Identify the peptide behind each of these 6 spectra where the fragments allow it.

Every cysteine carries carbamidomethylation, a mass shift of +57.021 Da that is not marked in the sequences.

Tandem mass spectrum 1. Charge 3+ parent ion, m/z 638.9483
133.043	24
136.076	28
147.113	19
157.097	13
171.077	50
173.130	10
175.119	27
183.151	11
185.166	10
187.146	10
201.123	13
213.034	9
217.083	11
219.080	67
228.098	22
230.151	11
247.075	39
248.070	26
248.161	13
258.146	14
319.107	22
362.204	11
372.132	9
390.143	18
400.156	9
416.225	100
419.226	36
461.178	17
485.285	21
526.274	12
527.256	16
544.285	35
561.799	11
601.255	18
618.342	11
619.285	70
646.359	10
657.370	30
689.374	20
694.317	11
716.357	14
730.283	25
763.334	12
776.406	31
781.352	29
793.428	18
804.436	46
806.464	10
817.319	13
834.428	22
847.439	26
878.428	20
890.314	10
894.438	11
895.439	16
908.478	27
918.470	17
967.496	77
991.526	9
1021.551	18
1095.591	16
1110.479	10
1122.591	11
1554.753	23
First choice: SCAAAGTECLISGW[+31.9898]GNTK
How sure: fairly confident
Formula: C77H123N23O30S2; Share of listed intensity explained: 27%; Precursor neutral mass: 1913.823 Da
Annotation: 133.043 -> imm(C(cam)) | 147.113 -> y1 | 230.151 -> y2-H2O | 248.070 -> b2 | 248.161 -> y2 | 258.146 -> internal-ISG | 319.107 -> b3 | 362.204 -> y3 | 372.132 -> b4-H2O | 390.143 -> b4 | 419.226 -> y4 | 461.178 -> b5 | 619.285 -> y5-H2O | 694.317 -> y6 | 730.283 -> b8-H2O | 763.334 -> y7-H2O | 781.352 -> y7 | 890.314 -> b9-H2O | 894.438 -> y8

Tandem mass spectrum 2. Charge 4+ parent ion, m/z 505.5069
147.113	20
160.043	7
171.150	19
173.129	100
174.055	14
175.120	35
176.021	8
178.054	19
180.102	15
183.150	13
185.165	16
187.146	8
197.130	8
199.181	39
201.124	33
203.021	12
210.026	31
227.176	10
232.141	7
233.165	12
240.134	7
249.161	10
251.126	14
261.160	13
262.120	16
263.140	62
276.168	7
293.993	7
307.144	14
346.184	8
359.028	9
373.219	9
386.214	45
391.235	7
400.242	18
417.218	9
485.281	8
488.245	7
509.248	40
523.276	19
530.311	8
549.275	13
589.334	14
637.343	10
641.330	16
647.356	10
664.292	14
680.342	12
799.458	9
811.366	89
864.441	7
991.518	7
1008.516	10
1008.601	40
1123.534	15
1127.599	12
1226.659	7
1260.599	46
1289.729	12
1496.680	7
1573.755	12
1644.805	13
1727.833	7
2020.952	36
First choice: LLM[+15.9949]ADVVHDEELKYNGR via the M+1 peak
How sure: confident
Formula: C87H140N24O29S; Share of listed intensity explained: 24%; Precursor neutral mass: 2017.998 Da (M+1 peak)
Annotation: 175.120 -> y1 | 199.181 -> a2 | 227.176 -> b2 | 232.141 -> y2 | 346.184 -> y3 | 509.248 -> y4 | 637.343 -> y5 | 641.330 -> b6-H2O | 680.342 -> y11 2+ | 1008.516 -> y8 | 1123.534 -> y9 | 1260.599 -> y10 | 1573.755 -> y13 | 1644.805 -> y14 | 1727.833 -> y15-CH4SO

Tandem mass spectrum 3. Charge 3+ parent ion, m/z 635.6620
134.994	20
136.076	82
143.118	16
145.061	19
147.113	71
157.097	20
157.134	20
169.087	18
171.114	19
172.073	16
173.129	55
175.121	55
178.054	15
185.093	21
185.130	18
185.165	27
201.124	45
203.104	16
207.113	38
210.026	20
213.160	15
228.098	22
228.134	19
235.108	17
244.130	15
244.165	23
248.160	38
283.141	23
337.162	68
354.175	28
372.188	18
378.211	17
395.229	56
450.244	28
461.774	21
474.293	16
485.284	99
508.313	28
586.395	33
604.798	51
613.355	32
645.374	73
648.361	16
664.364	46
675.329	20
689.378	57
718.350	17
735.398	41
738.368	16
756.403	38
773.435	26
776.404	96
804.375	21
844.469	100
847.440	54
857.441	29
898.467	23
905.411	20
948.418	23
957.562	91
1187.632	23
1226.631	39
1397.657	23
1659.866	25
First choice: [+43.0058]-TTTDKQTEIAQHIFTK
How sure: leaning
Precursor neutral mass: 1903.964 Da
Annotation: 145.061 -> b1 | 147.113 -> y1 | 228.098 -> b2-H2O | 248.160 -> y2 | 337.162 -> internal-AQH | 372.188 -> internal-DKQ | 378.211 -> y6-H2O 2+ | 395.229 -> y3 | 450.244 -> internal-IAQH | 508.313 -> y4 | 645.374 -> y5 | 718.350 -> b6 | 756.403 -> y6-NH3 | 773.435 -> y6 | 844.469 -> y7 | 948.418 -> b8 | 957.562 -> y8 | 1187.632 -> y10 | 1397.657 -> b12 | 1659.866 -> y14

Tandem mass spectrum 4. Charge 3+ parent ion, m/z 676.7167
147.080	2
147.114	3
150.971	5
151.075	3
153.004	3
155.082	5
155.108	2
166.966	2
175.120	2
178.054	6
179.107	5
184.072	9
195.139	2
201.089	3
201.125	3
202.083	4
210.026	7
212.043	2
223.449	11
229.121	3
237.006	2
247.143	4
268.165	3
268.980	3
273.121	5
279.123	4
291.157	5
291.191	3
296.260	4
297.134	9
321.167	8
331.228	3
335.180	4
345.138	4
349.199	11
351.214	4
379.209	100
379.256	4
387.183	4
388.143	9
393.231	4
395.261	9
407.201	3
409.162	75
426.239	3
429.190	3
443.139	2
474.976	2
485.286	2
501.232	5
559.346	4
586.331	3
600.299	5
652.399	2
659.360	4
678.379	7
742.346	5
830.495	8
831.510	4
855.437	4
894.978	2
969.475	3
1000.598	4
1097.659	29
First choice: [+43.0058]-SAADIVFLAPGLSAIIDALK
How sure: fairly confident
Formula: C93H154N22O28; Share of listed intensity explained: 19%; Precursor neutral mass: 2027.128 Da
Annotation: 147.114 -> y1 | 184.072 -> b2-H2O | 202.083 -> b2 | 273.121 -> b3 | 331.228 -> y3 | 388.143 -> b4 | 501.232 -> b5 | 559.346 -> y5 | 600.299 -> b6 | 830.495 -> y8 | 1000.598 -> y10 | 1097.659 -> y11

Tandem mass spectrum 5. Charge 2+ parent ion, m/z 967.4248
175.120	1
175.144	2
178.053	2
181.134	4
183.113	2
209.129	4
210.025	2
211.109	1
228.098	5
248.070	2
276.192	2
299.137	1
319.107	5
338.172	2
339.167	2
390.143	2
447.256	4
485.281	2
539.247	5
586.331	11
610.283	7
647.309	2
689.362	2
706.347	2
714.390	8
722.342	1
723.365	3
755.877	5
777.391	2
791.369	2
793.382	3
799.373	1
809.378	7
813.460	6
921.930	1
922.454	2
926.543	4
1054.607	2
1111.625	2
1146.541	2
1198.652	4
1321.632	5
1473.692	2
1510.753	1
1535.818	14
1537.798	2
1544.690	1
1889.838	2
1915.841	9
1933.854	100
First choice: CSAAASEASVSCVRATER with a sodium ion in place of a proton (+21.982 Da) (unlocalised)
How sure: tentative
Precursor neutral mass: 1932.835 Da
Annotation: 175.120 -> y1 | 248.070 -> b2 | 319.107 -> b3 | 390.143 -> b4 | 714.390 -> y6-NH3 | 799.373 -> y15-H2O 2+ | 1473.692 -> y13 | 1544.690 -> y14 | 1933.854 -> p

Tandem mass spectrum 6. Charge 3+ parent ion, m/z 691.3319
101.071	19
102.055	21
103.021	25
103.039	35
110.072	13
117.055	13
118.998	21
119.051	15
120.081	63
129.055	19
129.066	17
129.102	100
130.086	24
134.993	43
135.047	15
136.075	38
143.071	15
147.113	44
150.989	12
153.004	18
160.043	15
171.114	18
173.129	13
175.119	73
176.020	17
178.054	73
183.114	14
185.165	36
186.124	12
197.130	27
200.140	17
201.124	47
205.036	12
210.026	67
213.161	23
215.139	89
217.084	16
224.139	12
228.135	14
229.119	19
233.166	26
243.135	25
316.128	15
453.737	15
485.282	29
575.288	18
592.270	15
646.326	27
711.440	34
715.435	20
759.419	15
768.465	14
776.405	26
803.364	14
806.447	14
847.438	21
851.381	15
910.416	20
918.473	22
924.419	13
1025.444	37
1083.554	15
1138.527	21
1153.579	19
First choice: DPAFLFEILDEEEASFAK via the M+1 peak
How sure: leaning
Precursor neutral mass: 2070.974 Da (M+1 peak)
Annotation: 102.055 -> imm(E) | 120.081 -> imm(F) | 129.102 -> y1-H2O | 130.086 -> y1-NH3 | 147.113 -> y1 | 183.114 -> y3 2+ | 200.140 -> y2-H2O | 201.124 -> y2-NH3 | 910.416 -> y8 | 1025.444 -> y9 | 1138.527 -> y10

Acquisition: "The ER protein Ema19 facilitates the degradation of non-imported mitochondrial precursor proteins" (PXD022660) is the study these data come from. Organisms in this study: Chlamydomonas reinhardtii and Saccharomyces cerevisiae. Yeast grown in full glucose medium, glass-bead lysis, GFP-Trap pull-down, on-bead trypsin digest, C18 stage tips; 30 cm C18 column, 90 min gradient, Q Exactive HF, data-dependent top15 HCD. Enzyme used for proteolysis: trypsin. Which instrument? Q Exactive HF. Where isotope peaks gave a fragment's charge, it was converted to its singly charged m/z.